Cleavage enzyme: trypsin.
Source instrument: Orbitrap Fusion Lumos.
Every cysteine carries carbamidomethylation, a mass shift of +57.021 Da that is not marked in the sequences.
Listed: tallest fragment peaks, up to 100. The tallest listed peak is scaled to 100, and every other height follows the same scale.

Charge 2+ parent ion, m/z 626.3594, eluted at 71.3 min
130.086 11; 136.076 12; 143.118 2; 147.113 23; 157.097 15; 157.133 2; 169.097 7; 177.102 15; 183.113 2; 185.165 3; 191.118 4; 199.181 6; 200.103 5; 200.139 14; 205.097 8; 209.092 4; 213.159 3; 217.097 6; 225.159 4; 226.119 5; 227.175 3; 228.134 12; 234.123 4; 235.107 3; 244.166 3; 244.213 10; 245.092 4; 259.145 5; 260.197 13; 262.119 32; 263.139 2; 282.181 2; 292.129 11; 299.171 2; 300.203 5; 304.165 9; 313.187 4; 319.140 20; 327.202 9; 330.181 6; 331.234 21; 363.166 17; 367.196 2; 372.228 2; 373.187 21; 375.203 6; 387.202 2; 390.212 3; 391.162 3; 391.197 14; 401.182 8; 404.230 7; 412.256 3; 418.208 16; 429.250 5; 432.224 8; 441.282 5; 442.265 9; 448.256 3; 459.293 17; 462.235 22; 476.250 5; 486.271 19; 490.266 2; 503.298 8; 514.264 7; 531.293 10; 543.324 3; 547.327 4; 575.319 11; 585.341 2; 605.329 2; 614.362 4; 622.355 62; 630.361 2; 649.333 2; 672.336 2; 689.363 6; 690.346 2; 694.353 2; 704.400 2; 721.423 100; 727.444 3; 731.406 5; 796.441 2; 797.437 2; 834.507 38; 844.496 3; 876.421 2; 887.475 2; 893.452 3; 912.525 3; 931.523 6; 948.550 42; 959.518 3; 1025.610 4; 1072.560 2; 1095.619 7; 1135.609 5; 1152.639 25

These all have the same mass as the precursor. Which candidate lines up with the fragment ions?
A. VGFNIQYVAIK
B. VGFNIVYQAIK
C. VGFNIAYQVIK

Answer: B (VGFNIVYQAIK). The counts of b and y ions that match are 12 for A, 15 for B and 12 for C.

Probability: 0.99
Marked peaks:
130.09 y1-17
136.08 Imm-Y
147.11 y1
157.10 b2
177.10 int. GF-28
185.17 int. IV-28
200.10 int. QA
200.14 int. NI-28
205.10 int. GF
213.16 int. IV
228.13 int. NI
234.12 int. FN-28
260.20 y2
262.12 int. FN
263.14 int. VY
292.13 int. YQ
304.17 b3
313.19 int. QAI
319.14 int. GFN
327.20 int. NIV
331.23 y3
363.17 int. YQA
375.20 int. FNI
390.21 a4
391.20 int. VYQ
401.18 b4-17
418.21 b4
432.22 int. GFNI
441.28 y4-18
442.27 y4-17
459.29 y4
462.24 int. VYQA
476.25 int. YQAI
490.27 int. NIVY
503.30 a5
514.26 b5-17
531.29 b5
605.33 y5-17
622.36 y5
630.36 b6
704.40 y6-17
721.42 y6
834.51 y7
931.52 y8-17
948.55 y8
1095.62 y9
1135.61 y10-17
1152.64 y10
Probably mixed in: IILNAIAPLTGR, charge 2, m/z 626.39; its peaks: b2 227.18, y5 543.32, y6 614.36, y7 727.44, y9 912.53, y10 1025.61